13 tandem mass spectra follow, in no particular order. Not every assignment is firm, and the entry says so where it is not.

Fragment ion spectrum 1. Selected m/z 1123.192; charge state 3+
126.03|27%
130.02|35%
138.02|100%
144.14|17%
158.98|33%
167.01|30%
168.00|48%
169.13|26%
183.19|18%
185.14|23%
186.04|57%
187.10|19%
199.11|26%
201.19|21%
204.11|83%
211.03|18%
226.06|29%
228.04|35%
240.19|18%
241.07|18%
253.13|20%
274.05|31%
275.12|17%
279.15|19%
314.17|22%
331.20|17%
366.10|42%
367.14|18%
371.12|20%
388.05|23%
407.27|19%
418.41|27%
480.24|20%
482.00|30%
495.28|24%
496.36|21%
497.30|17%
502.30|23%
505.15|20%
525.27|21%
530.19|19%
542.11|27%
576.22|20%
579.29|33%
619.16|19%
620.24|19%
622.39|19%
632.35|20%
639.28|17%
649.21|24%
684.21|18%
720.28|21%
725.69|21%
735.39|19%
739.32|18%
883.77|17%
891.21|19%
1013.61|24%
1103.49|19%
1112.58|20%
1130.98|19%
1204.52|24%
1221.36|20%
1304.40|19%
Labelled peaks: -
Top hit: no confident match

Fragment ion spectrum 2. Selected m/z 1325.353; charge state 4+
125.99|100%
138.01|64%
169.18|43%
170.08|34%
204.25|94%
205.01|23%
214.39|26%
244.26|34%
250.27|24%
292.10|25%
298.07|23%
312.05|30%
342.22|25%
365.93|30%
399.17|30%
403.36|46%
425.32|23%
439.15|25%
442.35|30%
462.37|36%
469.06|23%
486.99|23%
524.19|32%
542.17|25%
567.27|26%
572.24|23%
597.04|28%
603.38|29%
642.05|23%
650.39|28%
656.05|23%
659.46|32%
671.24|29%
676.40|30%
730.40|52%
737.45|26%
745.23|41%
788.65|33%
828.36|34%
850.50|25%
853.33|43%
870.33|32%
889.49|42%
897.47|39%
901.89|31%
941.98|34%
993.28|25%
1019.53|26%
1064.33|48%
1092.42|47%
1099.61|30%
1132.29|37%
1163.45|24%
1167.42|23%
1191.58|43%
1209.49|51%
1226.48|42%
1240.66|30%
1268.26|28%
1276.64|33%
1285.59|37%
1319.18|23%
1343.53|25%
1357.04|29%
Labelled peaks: -
Top hit: not identified

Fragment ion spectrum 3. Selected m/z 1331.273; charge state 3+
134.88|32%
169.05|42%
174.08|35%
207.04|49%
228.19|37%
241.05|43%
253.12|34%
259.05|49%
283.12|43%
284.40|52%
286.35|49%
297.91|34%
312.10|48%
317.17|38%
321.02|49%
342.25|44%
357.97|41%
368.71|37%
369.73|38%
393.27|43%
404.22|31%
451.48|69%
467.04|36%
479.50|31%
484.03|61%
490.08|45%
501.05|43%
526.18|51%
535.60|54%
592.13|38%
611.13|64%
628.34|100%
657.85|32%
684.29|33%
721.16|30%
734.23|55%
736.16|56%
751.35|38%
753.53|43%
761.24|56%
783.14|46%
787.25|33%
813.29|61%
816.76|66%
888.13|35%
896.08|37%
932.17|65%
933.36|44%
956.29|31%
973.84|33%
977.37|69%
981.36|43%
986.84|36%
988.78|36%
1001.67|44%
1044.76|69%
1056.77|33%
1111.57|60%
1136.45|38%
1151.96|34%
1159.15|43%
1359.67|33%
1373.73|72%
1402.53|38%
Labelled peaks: -
Top hit: no peptide assigned

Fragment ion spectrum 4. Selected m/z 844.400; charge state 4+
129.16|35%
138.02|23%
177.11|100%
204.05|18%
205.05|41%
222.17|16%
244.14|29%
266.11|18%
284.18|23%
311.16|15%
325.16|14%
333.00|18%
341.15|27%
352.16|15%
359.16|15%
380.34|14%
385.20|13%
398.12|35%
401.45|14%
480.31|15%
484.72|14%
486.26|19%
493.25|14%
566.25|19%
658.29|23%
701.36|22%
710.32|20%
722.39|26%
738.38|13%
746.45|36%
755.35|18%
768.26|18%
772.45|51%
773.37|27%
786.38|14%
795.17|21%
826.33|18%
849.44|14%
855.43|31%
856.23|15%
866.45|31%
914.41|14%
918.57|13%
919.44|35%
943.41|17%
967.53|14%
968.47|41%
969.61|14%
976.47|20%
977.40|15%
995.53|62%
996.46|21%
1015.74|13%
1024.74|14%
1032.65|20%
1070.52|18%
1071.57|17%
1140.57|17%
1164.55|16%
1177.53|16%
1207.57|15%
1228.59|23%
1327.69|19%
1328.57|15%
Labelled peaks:
  284.18 y2
  385.20 y3
  486.26 y4
  701.36 y6
  772.45 y7
  919.44 y8
  1032.65 y9
  566.25 y10^2+
  826.33 y15^2+
  918.57 y17^2+
  1024.74 y19^2+
  205.05 b2
  333.00 b3
  1070.52 b10
  1327.69 b12
  129.16 y1-18
  266.11 y2-18
  755.35 y7-17
  177.11 a2
  1228.59 y11 or b23^2+
  773.37 y7 isotope
  1328.57 b12 isotope
Top hit: GFQPSRPTAQQEPDGKPASS[+79.9663]PVIM[+15.9949]ASQTTHK (confidence 50%); GFQPSRPTAQQEPDGKPAS[+79.9663]SPVIM[+15.9949]ASQTTHK (confidence 45%)
Localization is not certain.

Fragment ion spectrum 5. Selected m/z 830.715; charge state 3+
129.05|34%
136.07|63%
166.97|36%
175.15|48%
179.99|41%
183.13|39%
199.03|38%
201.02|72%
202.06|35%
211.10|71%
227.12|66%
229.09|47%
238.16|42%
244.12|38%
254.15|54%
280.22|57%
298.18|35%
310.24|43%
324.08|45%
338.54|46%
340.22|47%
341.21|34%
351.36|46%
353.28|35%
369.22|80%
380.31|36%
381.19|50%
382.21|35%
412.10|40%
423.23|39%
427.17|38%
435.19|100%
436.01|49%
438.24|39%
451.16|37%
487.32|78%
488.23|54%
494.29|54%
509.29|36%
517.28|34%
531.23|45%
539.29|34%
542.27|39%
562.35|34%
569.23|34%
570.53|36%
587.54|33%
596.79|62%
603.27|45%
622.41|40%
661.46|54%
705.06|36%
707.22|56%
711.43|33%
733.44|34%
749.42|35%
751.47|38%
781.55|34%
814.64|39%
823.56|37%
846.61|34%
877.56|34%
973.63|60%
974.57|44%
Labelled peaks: -
Top hit: unidentified

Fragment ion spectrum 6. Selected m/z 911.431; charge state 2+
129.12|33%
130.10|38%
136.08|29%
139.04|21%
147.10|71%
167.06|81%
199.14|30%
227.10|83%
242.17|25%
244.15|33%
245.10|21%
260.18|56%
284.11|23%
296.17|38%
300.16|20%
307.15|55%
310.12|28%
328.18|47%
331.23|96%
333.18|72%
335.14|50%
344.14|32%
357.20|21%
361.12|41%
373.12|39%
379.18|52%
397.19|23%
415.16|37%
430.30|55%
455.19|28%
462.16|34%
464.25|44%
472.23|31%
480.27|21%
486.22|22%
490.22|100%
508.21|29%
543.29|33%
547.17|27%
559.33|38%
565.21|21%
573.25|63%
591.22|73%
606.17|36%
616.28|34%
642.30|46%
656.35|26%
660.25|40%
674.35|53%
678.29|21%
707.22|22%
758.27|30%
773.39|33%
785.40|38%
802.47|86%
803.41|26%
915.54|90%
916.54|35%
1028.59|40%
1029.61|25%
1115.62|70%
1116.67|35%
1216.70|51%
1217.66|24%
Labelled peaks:
  147.10 y1
  260.18 y2
  331.23 y3
  430.30 y4
  559.33 y5
  674.35 y6
  802.47 y7
  915.54 y8
  1028.59 y9
  1115.62 y10
  1216.70 y11
  606.17 b5
  707.22 b6
  129.12 y1-18
  242.17 y2-18
  656.35 y6-18
  379.18 b4-98
  508.21 b5-98
  803.41 y7 isotope
  916.54 y8 isotope
  1029.61 y9 isotope
  1116.67 y10 isotope
  1217.66 y11 isotope
Top hit: [-18.0106]-ETS[+79.9663]PETSLIQDEVALK (confidence 55%); [-18.0106]-ET[+79.9663]SPETSLIQDEVALK (confidence 30%); [-18.0106]-ETSPET[+79.9663]SLIQDEVALK (confidence 10%)
Localization is not certain.

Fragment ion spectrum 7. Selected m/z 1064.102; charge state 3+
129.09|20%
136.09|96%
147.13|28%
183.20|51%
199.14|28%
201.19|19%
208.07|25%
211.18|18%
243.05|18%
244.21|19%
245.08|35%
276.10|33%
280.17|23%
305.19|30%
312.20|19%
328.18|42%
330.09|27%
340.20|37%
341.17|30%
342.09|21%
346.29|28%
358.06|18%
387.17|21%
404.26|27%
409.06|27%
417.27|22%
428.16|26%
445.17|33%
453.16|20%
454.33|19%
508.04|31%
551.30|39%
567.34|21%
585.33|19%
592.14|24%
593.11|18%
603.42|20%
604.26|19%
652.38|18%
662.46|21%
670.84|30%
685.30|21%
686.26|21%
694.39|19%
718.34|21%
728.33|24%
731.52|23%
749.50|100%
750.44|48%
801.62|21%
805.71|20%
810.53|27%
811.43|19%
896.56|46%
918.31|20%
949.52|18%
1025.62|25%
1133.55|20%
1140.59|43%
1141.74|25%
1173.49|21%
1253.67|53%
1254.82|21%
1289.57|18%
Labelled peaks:
  147.13 y1
  305.19 y3
  404.26 y4
  551.30 y5
  652.38 y6
  749.50 y7
  896.56 y8
  1025.62 y9
  1140.59 y10
  1253.67 y11
  276.10 b2
  129.09 y1-18
  201.19 y2-17
  731.52 y7-18
  567.34 b9-98^2+
  694.39 b11-98^2+
  387.17 b3-18 or y4-17
  750.44 y7 isotope
  1141.74 y10 isotope
  1254.82 y11 isotope
Top hit: M[+15.9949]KES[+79.9663]ETFS[+79.9663]DSS[+79.9663]PIEIIDEFPTFVSAK (confidence 25%); M[+15.9949]KESET[+79.9663]FS[+79.9663]DSS[+79.9663]PIEIIDEFPTFVSAK (confidence 20%); M[+15.9949]KES[+79.9663]ET[+79.9663]FSDSS[+79.9663]PIEIIDEFPTFVSAK (confidence 15%); M[+15.9949]KES[+79.9663]ETFSDS[+79.9663]S[+79.9663]PIEIIDEFPTFVSAK (confidence 10%)
Localization is not certain.

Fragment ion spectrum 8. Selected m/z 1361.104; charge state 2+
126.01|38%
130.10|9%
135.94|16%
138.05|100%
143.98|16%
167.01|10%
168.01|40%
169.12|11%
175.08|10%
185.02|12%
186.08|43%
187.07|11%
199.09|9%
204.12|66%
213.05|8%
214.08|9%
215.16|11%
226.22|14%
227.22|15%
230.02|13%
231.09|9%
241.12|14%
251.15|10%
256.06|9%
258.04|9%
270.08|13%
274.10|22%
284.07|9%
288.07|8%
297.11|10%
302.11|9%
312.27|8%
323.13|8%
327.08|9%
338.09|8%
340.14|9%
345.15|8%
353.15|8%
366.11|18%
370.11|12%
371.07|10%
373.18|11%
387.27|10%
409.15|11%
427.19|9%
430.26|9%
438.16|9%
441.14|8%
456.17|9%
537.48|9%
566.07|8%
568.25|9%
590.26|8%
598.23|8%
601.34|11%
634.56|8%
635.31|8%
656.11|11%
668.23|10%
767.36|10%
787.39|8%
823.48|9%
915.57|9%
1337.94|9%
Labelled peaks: -
Top hit: no reliable match

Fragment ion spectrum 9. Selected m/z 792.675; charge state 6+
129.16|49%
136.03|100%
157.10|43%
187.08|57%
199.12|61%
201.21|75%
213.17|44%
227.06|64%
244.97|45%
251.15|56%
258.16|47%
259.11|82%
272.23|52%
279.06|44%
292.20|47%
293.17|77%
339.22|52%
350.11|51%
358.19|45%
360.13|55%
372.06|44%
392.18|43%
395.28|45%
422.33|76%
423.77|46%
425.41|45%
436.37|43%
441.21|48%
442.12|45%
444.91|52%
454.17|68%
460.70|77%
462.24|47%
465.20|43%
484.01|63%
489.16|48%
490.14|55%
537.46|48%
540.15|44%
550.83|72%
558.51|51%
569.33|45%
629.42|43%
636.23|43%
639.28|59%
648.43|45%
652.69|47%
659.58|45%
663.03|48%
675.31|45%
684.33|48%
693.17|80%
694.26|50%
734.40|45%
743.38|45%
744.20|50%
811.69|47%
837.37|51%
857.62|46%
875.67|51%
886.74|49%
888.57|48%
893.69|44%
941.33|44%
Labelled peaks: -
Top hit: unknown

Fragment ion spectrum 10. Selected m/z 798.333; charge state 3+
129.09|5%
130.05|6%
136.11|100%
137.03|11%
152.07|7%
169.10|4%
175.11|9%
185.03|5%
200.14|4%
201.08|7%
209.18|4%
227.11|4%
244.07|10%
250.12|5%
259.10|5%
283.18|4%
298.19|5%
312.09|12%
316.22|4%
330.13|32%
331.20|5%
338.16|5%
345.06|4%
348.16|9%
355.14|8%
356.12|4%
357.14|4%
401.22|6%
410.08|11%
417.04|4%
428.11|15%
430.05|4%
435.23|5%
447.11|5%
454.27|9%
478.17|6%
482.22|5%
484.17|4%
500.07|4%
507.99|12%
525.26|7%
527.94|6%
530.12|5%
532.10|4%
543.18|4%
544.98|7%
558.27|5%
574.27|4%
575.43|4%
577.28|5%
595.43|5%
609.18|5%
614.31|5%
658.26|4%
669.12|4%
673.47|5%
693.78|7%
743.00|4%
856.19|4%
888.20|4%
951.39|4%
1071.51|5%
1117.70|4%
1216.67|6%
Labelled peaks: -
Top hit: unidentified

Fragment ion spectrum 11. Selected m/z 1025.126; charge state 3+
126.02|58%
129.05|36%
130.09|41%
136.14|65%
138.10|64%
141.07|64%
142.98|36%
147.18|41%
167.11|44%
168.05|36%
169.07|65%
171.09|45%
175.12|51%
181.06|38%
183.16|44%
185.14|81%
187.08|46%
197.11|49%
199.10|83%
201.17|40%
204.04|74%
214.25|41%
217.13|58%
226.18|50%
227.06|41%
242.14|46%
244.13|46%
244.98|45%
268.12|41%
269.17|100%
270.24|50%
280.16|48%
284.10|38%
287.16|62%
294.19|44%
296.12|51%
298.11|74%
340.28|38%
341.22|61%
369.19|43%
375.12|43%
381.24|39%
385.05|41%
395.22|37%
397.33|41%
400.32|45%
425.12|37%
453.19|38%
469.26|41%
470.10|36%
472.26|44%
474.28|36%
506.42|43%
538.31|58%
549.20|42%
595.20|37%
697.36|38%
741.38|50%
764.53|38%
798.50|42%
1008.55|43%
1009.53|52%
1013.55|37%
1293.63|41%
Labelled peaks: -
Top hit: unassigned

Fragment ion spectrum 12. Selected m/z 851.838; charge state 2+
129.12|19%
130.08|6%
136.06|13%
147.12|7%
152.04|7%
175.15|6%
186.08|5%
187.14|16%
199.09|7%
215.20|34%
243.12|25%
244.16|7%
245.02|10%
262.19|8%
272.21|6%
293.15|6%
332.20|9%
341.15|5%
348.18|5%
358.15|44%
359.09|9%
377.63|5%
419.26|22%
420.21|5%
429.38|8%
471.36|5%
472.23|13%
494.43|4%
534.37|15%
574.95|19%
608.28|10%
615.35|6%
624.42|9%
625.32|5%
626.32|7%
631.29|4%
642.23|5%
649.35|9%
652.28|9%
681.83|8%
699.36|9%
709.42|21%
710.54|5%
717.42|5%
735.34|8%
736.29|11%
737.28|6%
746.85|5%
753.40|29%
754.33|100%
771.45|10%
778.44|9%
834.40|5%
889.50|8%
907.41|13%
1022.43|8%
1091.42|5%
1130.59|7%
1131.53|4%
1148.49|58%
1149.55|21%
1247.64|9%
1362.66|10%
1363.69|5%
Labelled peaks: -
Top hit: no peptide assigned

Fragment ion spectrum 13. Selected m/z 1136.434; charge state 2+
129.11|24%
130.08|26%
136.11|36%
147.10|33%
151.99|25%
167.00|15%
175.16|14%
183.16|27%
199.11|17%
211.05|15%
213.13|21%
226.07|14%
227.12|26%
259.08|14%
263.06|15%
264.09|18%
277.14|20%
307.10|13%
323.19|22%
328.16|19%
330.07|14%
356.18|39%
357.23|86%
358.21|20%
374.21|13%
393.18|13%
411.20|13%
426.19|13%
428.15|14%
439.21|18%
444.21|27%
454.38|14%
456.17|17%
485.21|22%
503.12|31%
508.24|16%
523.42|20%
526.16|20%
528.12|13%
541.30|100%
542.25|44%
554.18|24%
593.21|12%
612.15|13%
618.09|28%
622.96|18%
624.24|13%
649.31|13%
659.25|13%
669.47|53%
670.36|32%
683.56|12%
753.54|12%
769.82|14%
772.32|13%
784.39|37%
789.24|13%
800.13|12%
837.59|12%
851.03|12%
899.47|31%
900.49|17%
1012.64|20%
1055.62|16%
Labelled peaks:
  147.10 y1
  357.23 y3
  444.21 y4
  541.30 y5
  669.47 y6
  784.39 y7
  899.47 y8
  1012.64 y9
  227.12 b2
  356.18 b3
  503.12 b4
  618.09 b5
  129.11 y1-18
  130.08 y1-17
  485.21 b4-18
  199.11 a2
  328.16 a3
  358.21 y3 isotope
  542.25 y5 isotope
  900.49 y8 isotope
Top hit: [-17.0265]-QDEM[+15.9949]DES[+79.9663]DDDLDDKPSPIK selected as M+1 (confidence 99%)

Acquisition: The sample comes from Mus musculus. Data were collected on Orbitrap Fusion Lumos. Fragment m/z values are accurate only to about 0.5.